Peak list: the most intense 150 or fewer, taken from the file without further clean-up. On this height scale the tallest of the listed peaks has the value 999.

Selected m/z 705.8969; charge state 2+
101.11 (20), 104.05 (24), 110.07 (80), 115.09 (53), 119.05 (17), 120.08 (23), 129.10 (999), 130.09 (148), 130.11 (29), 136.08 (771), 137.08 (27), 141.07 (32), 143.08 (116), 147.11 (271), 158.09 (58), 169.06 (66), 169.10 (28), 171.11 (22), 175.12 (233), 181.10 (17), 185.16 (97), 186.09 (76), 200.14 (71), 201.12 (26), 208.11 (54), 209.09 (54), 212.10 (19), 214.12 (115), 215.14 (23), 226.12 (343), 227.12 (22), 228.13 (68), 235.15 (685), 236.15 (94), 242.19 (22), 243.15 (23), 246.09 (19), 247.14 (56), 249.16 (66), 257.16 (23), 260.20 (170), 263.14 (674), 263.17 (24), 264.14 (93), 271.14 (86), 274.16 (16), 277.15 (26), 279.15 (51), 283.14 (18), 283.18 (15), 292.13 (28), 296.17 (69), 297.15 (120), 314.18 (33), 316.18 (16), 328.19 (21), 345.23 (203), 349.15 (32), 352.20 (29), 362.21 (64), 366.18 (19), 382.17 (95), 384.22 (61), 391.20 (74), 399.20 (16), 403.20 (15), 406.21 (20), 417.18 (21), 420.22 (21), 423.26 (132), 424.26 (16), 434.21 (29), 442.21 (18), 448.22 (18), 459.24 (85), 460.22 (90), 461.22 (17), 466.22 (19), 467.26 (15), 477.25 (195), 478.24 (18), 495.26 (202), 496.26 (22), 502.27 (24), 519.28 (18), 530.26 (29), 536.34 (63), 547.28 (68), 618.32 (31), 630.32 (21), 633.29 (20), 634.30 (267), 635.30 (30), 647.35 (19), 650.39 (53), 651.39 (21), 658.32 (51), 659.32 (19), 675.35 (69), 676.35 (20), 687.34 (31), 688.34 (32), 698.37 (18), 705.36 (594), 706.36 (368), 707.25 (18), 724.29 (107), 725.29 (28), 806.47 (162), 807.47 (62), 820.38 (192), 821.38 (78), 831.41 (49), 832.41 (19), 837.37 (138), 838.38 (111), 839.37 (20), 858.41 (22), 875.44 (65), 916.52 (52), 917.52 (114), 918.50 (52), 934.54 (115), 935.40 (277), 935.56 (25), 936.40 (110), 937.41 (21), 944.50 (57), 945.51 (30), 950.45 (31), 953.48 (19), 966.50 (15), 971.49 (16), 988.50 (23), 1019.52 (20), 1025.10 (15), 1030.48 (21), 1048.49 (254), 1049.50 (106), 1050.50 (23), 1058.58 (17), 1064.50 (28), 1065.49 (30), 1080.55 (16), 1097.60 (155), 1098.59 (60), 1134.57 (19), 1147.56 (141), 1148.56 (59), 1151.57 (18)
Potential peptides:
- ANKYQGVNLYIK - probable, 90%
Chemical formula: C65H103N17O18
Calculated mass: 1409.7667 Da
Cleavages seen: 9 of 11
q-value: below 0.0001
From protein: Polyadenylate-binding protein, cytoplasmic and nuclear (pabp-1, Q7S6N6)
Protein positions: 338-349
Protein's organism: Neurospora crassa
Precursor neutral mass: 1409.779 Da
Marked peaks: 147.11 [y1+]; 260.20 [y2+]; 423.26 [y3+]; 536.34 [y4+]; 650.39 [y5+]; 806.47 [y7+]; 934.54 [y8+]; 1097.60 [y9+]; 186.09 [b2+]; 314.18 [b3+]; 477.25 [b4+]; 875.44 [b8+]; 129.10 [y1-H2O+]; 130.09 [y1-NH3+]; 242.19 [y2-H2O+]; 917.52 [y8-NH3+]; 169.06 [b2-NH3+]; 296.17 [b3-H2O+]; 297.15 [b3-NH3+]; 459.24 [b4-H2O+]; 460.22 [b4-NH3+]; 858.41 [b8-NH3+]; 971.49 [b9-NH3+]; 158.09 [a2+]; 271.14 [internal-GVN]; 349.15 [internal-YQG]; 384.22 [internal-GVNL]; 391.20 [internal-NLY]; 399.20 [internal-QGVN]; 406.21 [internal-NKY]; 420.22 [internal-KYQ]; 448.22 [internal-YQGV]; 101.11 [imm. K]; 136.08 [imm. Y]; 130.11 [y1-H2O+ M+1]; 137.08 [imm. Y M+1]; 424.26 [y3+ M+1]; 651.39 [y5+ M+1]; 1098.59 [y9+ M+1]

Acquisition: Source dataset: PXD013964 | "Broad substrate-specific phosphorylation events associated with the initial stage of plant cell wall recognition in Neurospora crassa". The sample derives from Neurospora crassa. Cleaved with trypsin. Instrument = Q Exactive.